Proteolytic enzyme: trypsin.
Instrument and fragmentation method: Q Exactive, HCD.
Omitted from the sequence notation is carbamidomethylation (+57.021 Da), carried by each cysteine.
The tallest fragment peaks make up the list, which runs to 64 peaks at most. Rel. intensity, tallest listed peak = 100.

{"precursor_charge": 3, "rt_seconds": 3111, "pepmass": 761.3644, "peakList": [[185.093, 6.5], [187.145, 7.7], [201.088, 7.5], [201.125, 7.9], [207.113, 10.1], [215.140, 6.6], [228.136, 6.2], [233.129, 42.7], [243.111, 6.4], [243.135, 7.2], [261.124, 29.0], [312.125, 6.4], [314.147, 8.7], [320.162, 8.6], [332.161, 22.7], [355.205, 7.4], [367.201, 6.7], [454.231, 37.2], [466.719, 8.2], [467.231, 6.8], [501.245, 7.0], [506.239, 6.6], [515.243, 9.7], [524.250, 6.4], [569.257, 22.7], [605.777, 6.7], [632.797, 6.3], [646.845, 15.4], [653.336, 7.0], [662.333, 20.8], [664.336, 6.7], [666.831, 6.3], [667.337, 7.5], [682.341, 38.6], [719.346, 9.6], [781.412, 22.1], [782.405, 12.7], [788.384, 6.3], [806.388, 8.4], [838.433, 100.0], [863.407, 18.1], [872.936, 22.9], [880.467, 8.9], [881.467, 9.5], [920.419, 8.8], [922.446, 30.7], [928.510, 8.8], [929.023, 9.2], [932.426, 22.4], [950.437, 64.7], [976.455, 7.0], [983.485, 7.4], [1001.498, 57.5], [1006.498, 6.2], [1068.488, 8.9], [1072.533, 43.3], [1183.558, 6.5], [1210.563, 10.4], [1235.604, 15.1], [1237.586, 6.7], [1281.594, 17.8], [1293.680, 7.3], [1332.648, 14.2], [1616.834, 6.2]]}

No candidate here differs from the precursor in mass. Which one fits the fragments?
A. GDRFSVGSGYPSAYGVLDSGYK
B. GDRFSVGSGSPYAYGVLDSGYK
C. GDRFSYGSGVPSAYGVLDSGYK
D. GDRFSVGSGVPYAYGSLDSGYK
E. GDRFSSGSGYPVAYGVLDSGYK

B, peptide GDRFSVGSGSPYAYGVLDSGYK. The number of matched b and y ions is 17 for A, 22 for B, 13 for C, 9 for D and 14 for E.

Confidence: 99%
Fragment assignments: internal SP = 185.09, internal PY-28 = 233.13, internal PY = 261.12, b3-17 = 312.13, internal YGV = 320.16, internal PYA = 332.16, y3 = 367.20, y4 = 454.23, b10-18^2 = 466.72, y9^2 = 501.25, internal DRFS = 506.24, b11-18^2 = 515.24, b11^2 = 524.25, y5 = 569.26, b12^2 = 605.78, b6 = 662.33, y6-18 = 664.34, y12^2 = 666.83, y12^2 isotope = 667.34, y6 = 682.34, b7 = 719.35, y7 = 781.41, b8-18 = 788.38, b8 = 806.39, y8 = 838.43, b9 = 863.41, a10 = 922.45, b10-18 = 932.43, b10 = 950.44, y9-18 = 983.49, y9 = 1001.50, b21^2 = 1068.49, y10 = 1072.53, b12 = 1210.56, y11 = 1235.60, b13 = 1281.59, y12 = 1332.65